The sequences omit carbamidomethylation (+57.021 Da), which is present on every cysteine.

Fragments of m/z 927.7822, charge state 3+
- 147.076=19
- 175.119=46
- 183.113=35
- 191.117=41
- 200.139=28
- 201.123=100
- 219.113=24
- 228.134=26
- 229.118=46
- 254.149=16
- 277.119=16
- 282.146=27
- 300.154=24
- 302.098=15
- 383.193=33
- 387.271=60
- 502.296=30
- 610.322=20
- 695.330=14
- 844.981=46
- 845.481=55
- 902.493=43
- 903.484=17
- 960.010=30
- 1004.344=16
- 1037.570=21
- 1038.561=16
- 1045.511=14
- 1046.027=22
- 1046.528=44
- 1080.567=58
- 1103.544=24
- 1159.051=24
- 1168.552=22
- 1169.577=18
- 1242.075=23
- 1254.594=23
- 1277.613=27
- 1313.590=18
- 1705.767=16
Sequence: EVAFEDGDDDAFLFLPNLRDDVLR, 0.90
Formula: C124H185N31O42
Calculated mass: 2780.3293 Da
Precursor mass error: -1.6 ppm
Intensity explained: 69%
Backbone bonds with an ion: 10 of 23
Observed mass: 2780.325 Da
Order not shown by the fragments: E1-V2, F4-E5, G7-D8, A11-D20, V22-L23
Identified fragments: y1 175.119; y3 387.271; y4 502.296; y14^2 844.981; y15^2 902.493; y16^2 960.010; y18^2 1046.027; y19^2 1103.544; b2 229.118; b3 300.154; y9-NH3 1080.567; y20-H2O^2 1159.051; b3-H2O 282.146; a2 201.123; int AF-CO 191.117; int NL-CO 200.139; int AF 219.113; int NL 228.134; int FE 277.119; int EDG 302.098; y14^2+i 845.481; y18^2+i 1046.528

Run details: The sample was prepared from Madurella mycetomatis. Mycelia grown 7 days in iron-deplete medium, ground in liquid nitrogen, SDS lysis, FASP tryptic digest; 250 ng peptides on Dionex RSLCnano with Q Exactive, 2 h 13 min gradient, Top15 DDA; Proteome Discoverer search. Experimental condition: strain: MM55; material: mycelia; treatment: iron limitation; time: 7 days; medium: iron-deplete yeast nitrogen base with glucose and glutamine, pH 6.5; extract: SDS lysate, FASP tryptic digest. The peptides come from proteins digested with trypsin. Tandem mass spectra were obtained on Q Exactive by means of HCD fragmentation.